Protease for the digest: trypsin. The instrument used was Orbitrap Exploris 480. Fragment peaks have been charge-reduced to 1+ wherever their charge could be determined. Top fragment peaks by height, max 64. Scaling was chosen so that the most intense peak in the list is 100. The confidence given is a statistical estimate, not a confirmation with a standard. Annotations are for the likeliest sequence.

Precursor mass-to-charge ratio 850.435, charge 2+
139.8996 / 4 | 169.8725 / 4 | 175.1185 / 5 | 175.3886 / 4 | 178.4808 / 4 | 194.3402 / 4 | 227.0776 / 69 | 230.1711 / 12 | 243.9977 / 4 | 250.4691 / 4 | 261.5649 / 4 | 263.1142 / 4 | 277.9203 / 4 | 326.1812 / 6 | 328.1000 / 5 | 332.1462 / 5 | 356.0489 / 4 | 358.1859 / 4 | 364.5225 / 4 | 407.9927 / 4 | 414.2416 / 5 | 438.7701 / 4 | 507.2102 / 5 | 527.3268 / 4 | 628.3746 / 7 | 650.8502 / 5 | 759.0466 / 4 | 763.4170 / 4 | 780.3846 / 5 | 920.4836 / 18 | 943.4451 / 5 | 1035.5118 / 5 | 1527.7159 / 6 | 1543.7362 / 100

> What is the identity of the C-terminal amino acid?
Residue: arginine (R).

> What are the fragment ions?
y1 +R 175.1185, y4 +APA 414.2416, y5 +L 527.3268, y6 +T 628.3746, y8 +YE 920.4836, y9 +D 1035.5118, b5 780.3846, b6 +Y 943.4451, y3-NH3 326.1812

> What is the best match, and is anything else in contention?
1. (tmtpro)-GATMDYETLAPAR (very high, 99%)

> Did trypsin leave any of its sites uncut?
Count: 0.

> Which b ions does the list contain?
b5 and b6.

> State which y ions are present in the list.
y1, y4, y5, y6, y8 and y9.

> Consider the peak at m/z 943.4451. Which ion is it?
At m/z 943.4451 the ion is b6, which denotes the first 6 residues (GATMDY), charge 1+.